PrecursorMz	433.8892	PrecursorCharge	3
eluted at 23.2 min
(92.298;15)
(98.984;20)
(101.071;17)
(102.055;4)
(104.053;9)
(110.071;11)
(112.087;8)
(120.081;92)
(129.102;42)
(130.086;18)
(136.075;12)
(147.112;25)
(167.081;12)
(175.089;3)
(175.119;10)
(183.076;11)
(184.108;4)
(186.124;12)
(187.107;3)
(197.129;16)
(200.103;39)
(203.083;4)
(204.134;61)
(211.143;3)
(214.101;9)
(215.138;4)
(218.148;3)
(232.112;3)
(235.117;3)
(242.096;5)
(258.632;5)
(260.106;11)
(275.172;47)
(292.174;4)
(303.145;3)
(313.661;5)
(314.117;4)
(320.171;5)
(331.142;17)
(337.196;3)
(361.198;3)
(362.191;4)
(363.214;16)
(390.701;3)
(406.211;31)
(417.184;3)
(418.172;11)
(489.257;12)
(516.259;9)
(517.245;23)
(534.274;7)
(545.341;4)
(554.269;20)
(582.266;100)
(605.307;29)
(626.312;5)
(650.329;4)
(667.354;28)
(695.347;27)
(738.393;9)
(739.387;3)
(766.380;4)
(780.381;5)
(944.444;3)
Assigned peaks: imm. Q 101.071; imm. M 104.053; imm. R-NH3 112.087; imm. F 120.081; y1-H2O 129.102; y1-NH3 130.086; imm. Y 136.075; y1 147.112; MA-CO internal 175.089; y2-H2O 186.124; y2-NH3 187.107; AQ internal 200.103; MA internal 203.083; y2 204.134; QM-CO internal 232.112; QM internal 260.106; y3 275.172; a2 292.174; b2-NH3 303.145; b2 320.171; AQM internal 331.142; y4 406.211; b3-H2O 417.184; b3-NH3 418.172; y5-NH3 517.245; y5 534.274; a4 554.269; b4 582.266; y6 605.307; parent++ 650.329; a5 667.354; b5 695.347; a6 738.393; b6 766.380
Assignment: RYDFLAQMAGK (prob. 0.99)
Modified residues: none
Theoretical neutral mass: 1298.6441 Da
Mass error: +1.3 ppm
Share of listed intensity explained: 77%
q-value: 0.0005
Neutral mass: 1298.646 Da

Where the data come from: Three runs acquired in data-dependent mode are present. The digesting enzyme was trypsin. Fragment ions were generated by HCD.